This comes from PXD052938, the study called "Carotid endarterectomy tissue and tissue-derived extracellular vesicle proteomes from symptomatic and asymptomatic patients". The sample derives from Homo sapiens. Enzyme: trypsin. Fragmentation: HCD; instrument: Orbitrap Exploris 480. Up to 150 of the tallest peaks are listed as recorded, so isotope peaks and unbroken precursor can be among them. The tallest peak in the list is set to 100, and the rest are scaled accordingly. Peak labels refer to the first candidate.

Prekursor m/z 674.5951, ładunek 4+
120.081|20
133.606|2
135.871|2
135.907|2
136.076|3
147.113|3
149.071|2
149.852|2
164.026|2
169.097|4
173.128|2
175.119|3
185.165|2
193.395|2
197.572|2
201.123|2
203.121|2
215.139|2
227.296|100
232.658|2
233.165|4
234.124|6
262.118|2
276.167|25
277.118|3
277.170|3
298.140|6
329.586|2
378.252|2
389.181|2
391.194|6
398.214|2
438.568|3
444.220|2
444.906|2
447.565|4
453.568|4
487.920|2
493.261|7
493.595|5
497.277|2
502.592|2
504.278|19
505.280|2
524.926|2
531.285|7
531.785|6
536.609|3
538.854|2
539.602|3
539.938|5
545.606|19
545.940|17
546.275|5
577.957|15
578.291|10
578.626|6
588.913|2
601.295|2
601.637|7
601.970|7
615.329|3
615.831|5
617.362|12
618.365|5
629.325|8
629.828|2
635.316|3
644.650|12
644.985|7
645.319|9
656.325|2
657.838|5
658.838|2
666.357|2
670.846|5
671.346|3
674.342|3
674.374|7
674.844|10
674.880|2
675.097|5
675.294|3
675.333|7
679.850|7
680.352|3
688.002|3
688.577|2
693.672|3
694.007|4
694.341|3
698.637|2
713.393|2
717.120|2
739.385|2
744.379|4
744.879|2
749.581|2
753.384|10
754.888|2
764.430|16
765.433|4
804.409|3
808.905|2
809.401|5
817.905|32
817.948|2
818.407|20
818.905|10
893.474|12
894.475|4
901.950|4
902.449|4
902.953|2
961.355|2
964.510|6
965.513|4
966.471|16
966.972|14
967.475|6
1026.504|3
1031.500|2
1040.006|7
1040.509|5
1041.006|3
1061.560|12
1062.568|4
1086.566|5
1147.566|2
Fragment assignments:
817.905 b15 2+
276.167 y2
120.081 b2-NH3 2+
818.407 b15 2+ isotope
504.278 y4
545.606 b15 3+
545.940 b15 3+ isotope
764.430 y6
966.471 b18 2+
577.957 b16 3+
966.972 b18 2+ isotope
893.474 y7
1061.560 y9
617.362 y5
644.650 b18 3+
818.905 b15 2+ 2nd isotope
753.384 b14 2+
578.291 b16 3+ isotope
645.319 b18 3+ 2nd isotope
629.325 b12 2+
679.850 b13 2+
531.285 y9 2+
1040.006 b19 2+
601.970 b17 3+ isotope
601.637 b17 3+
644.985 b18 3+ isotope
578.626 b16 3+ 2nd isotope
391.194 y3
298.140 int. EPA
531.785 y9 2+ isotope
967.475 b18 2+ 2nd isotope
964.510 y8
546.275 b15 3+ 2nd isotope
618.365 y5 isotope
670.846 b13-H2O 2+
1040.509 b19 2+ isotope
809.401 b15-H2O 2+ isotope
1062.568 y9 isotope
744.379 b14-H2O 2+
694.007 b19 3+ isotope
169.097 int. PA
453.568 b13 3+
902.449 b17 2+ isotope
965.513 y8 isotope
765.433 y6 isotope
894.475 y7 isotope
901.950 b17 2+
277.170 y2 isotope
680.352 b13 2+ isotope
694.341 b19 3+ 2nd isotope
1041.006 b19 2+ 2nd isotope
693.672 b19 3+
175.119 y1
1026.504 y18-NH3 2+
277.118 int. FE
671.346 b13-H2O 2+ isotope
808.905 b15-H2O 2+
744.879 b14-H2O 2+ isotope
902.953 b17 2+ 2nd isotope
1031.500 b19-NH3 2+
502.592 b14 3+
629.828 b12 2+ isotope
505.280 y4 isotope
Best match: VRVSGQGLHEGHTFEPAEFIIDTR (99%)
Modifications: none | Molecular formula: C119H183N35O37 | Calculated mass: 2694.3514 Da | Bond coverage: 12 of 23 | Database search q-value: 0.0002 | Protein match: Filamin-A (FLNA, P21333) | Residues the ladder does not order: V1-H12